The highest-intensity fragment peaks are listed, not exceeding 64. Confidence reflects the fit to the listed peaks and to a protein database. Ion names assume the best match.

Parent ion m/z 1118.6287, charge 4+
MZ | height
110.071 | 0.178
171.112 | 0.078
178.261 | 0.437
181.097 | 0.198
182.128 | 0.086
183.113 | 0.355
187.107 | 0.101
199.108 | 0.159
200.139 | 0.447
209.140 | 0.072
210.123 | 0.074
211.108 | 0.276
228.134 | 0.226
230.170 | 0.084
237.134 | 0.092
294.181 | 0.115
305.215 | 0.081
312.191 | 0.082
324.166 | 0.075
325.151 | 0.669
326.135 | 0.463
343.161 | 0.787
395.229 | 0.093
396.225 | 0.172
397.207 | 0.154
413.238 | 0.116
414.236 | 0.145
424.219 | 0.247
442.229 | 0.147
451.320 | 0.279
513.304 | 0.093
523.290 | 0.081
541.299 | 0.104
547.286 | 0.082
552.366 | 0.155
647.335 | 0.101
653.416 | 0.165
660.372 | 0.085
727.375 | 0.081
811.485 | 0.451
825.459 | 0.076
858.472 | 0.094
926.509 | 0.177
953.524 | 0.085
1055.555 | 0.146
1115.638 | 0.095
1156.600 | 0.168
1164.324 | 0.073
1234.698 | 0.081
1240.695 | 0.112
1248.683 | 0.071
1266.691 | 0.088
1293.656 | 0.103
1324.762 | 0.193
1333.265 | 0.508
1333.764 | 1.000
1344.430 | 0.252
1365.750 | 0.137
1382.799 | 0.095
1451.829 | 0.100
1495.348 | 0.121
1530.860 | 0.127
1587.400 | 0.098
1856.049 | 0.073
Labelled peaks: 110.071 (imm H) | 171.112 (int. GI) | 181.097 (int. PT-H2O) | 199.108 (int. PT) | 200.139 (a2) | 209.140 (int. HV-CO) | 210.123 (b2-H2O) | 211.108 (b2-NH3) | 228.134 (b2) | 237.134 (int. HV) | 294.181 (int. PTL-H2O) | 305.215 (intact tag) | 312.191 (int. PTL) | 324.166 (int. SHV) | 325.151 (b3-H2O) | 326.135 (b3-NH3) | 343.161 (b3) | 413.238 (int. PTLT) | 414.236 (a4) | 424.219 (b4-H2O) | 442.229 (b4) | 451.320 (y1) | 541.299 (int. PTLTGA) | 552.366 (y2) | 647.335 (y9(2+)) | 653.416 (y3) | 811.485 (y5) | 926.509 (y6) | 1055.555 (y7) | 1156.600 (y8) | 1293.656 (y9) | 1333.265 (y22(2+)) | 1333.764 (y22(2+)+i) | 1382.799 (y23(2+))
First choice: QVDVPTLTGAFGILASHVPTLQVLRPGLVVVHTEDGTTTK(tmtpro)
Match probability: 90%
PTMs: a TMTpro tag on K40
Elemental formula: C195[13C]7H333N51[15N]2O60
Precursor mass error: +1.0 ppm
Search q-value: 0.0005
Species: Mus musculus

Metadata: Sample: Mus musculus. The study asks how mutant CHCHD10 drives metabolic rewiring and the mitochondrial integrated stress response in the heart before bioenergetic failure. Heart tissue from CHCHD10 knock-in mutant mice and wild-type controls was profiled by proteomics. Experimental condition: material: heart. The peptides result from digestion with trypsin. MS instrument: Orbitrap Fusion Lumos | fragmentation: HCD.